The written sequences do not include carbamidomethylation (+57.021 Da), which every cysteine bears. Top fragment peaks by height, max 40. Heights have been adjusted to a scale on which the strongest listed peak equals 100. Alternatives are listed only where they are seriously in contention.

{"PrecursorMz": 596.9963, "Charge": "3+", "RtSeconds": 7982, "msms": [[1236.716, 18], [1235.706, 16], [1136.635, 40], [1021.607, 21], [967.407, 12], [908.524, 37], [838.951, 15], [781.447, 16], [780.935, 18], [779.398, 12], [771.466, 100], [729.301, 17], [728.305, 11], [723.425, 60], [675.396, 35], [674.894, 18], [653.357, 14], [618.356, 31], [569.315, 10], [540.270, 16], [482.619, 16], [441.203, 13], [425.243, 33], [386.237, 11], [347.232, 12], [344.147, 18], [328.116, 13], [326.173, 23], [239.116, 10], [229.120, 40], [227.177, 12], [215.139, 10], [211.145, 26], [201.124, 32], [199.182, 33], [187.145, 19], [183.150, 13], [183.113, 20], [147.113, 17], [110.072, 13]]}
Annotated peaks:
ion	m/z
Imm-H	110.07
y1	147.11
internal-PL-CO	183.15
a2	201.12
internal-PL	211.15
b2	229.12
internal-DPL	326.17
internal-DDP	328.12
b3	344.15
y3	347.23
y7++	386.24
internal-DPLV	425.24
b4	441.20
y13+++	482.62
y11++	618.36
b6	653.36
y12++	674.89
y13++	723.43
y7	771.47
y14++	780.94
y8	908.52
y9	1021.61
y10	1136.64
y11	1235.71
y11 isotope	1236.72
Call: LDDPLVDIHPVVESLK
Chance of being right: 0.99
Also possible: nothing close
Modified residues: none | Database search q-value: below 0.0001 | From protein: Sas10 C-terminal domain-containing protein (CELE_T01B7.5, Q22046) | Location: 237-252

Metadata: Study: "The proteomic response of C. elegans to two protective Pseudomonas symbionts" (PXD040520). The biological material was derived from Caenorhabditis elegans. Sample conditions: material: whole body; genotype: wild type; treatment: Pseudomonas lurida MYb11; time: 12 h post L4 (young adult); medium: peptone-free medium plates. Peptides were produced with trypsin as the protease. These are HCD spectra acquired on Orbitrap Fusion Lumos.